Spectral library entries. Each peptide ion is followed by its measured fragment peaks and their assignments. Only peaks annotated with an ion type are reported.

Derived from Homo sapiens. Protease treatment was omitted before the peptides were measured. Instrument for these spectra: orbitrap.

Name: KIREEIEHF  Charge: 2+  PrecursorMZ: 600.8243
84.082 0.04 [Imm-K-17]
86.097 0.02 [Imm-L/I]
110.072 0.20 [Imm-H]
120.081 0.02 [Imm-F]
166.086 0.01 [y1]
285.136 0.02 [y2-18]
303.146 0.14 [y2]
449.755 0.02 [b7(2+)]
509.280 0.01 [b8-18(2+)]
509.774 0.02 [b8-17(2+)]
592.316 0.01 [p-17(2+)]
656.373 0.04 [b5]
741.462 0.01 [a6]
769.458 0.04 [b6]
870.507 0.04 [a7]
881.472 0.02 [b7-17]
898.503 0.32 [b7]
1007.565 0.42 [a8]
1035.561 0.54 [b8]
1200.640 1.00 [p]
Confidence in the match: fairly high
Other candidates: REEKIIEHF, very low

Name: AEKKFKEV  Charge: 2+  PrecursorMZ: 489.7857
72.082 0.22 [Imm-V]
84.045 0.03 [Imm-E-18]
84.082 0.26 [Imm-K-17]
102.056 0.11 [Imm-E]
118.087 0.05 [y1]
173.093 0.28 [a2]
201.087 0.16 [b2]
229.119 0.18 [y2-18]
375.224 0.03 [y3]
381.229 0.03 [y6-17(2+)]
422.241 0.11 [b7-18(2+)]
445.259 0.03 [y7-18(2+)]
454.262 0.03 [y7(2+)]
457.278 0.04 [b4]
480.783 0.05 [p-18(2+)]
522.293 0.04 [y4]
532.363 0.03 [internal KKFK]
604.347 0.04 [b5]
650.386 0.14 [y5]
732.444 0.04 [b6]
778.482 0.46 [y6]
861.484 0.21 [b7]
978.566 1.00 [p]
Confidence in the match: high

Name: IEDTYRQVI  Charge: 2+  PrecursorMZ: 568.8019
84.044 0.06 [Imm-E-18]
86.097 1.00 [Imm-L/I]
101.072 0.04 [Imm-Q]
102.056 0.06 [Imm-E]
132.103 0.08 [y1]
136.076 0.20 [Imm-Y]
215.140 0.35 [a2]
243.134 0.20 [b2]
258.169 0.04 [y4(2+)]
358.162 0.05 [b3]
515.327 0.02 [y4]
678.390 0.07 [y5]
778.377 0.03 [b6]
779.448 0.17 [y6]
876.447 0.03 [y7-18]
877.443 0.05 [y7-17]
894.468 0.73 [y7]
906.432 0.05 [b7]
977.505 0.02 [a8]
1005.498 0.06 [b8]
1023.513 0.19 [y8]
Confidence in the match: high